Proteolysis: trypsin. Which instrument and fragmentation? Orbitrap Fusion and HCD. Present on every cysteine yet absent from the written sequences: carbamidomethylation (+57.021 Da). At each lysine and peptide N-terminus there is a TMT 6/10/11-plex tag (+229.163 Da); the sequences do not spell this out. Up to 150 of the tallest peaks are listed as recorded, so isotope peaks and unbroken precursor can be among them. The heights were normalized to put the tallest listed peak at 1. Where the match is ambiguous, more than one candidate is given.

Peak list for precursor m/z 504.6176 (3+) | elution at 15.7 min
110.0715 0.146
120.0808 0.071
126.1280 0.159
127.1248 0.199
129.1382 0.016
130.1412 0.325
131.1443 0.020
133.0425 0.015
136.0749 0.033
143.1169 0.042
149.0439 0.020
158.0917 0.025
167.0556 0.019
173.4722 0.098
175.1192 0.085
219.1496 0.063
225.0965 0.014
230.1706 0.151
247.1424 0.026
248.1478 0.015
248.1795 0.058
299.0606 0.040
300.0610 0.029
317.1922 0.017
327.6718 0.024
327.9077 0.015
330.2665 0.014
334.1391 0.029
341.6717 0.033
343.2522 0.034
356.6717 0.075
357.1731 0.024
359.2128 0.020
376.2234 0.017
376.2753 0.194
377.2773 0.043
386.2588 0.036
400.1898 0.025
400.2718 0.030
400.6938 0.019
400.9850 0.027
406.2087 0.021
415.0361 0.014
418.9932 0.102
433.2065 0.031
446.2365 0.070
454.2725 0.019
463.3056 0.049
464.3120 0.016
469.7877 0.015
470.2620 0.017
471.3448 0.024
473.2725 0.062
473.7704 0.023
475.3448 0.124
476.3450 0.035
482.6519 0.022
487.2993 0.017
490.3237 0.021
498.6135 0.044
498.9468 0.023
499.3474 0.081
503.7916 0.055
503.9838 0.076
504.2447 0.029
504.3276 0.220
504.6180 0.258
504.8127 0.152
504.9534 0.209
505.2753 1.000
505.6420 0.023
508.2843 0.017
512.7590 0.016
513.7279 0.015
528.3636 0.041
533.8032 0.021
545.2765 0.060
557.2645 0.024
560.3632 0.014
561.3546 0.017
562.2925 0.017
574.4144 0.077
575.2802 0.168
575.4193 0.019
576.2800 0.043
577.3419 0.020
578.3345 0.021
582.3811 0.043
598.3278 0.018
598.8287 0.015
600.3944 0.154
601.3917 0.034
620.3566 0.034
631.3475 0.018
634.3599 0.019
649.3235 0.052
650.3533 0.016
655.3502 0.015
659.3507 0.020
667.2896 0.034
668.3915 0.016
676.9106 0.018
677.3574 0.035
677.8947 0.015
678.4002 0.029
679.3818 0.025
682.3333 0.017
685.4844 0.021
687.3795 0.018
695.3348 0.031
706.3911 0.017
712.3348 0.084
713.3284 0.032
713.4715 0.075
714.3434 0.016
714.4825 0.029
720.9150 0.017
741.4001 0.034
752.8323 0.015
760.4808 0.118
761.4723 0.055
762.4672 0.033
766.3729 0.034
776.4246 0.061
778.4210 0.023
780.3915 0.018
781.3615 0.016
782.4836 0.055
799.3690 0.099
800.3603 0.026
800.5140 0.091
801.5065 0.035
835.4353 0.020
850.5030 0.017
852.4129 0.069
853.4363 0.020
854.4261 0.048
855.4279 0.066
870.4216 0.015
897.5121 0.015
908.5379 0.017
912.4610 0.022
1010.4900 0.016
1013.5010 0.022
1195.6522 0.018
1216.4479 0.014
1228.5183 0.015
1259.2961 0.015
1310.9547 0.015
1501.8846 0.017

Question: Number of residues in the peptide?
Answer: It contains 12 residues.

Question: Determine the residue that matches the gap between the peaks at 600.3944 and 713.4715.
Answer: That is a gap of 113.0771, so it matches leucine or isoleucine (L/I) (residue mass 113.0841).

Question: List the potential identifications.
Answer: LGVTLSHEEAAR (99%)

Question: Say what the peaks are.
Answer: reporter 130.14 | precursor(3+) 504.62 | precursor(3+) iso1 504.95 | reporter 127.12 | y5 575.28 | reporter 126.13 | b4 600.39 | whole tag 230.17 | imm H 110.07 | y7 799.37 | b6 800.51 | y1 175.12 | y6 712.33 | b3 499.35 | y6(2+) 356.67 | b5 713.47 | y4 446.24 | b6-H2O 782.48 | precursor-H2O(3+) 498.61 | y5 iso1 576.28 | b4-H2O 582.38 | b1 343.25 | b2 400.27 | y7(2+) 400.19 | y1-NH3 158.09 | a3 471.34 | y5-H2O 557.26 | y6(2+) iso1 357.17 | precursor-H2O(3+) iso1 498.95 | y8 912.46 | y9 1013.50 | a5 685.48 | b8(2+) 533.80 | reporter 131.14 | y7(2+) iso1 400.69 | b9 1195.65 | b9(2+) 598.33 | y3 317.19 | y7-H2O 781.36 | reporter 129.14 | b9(2+) iso1 598.83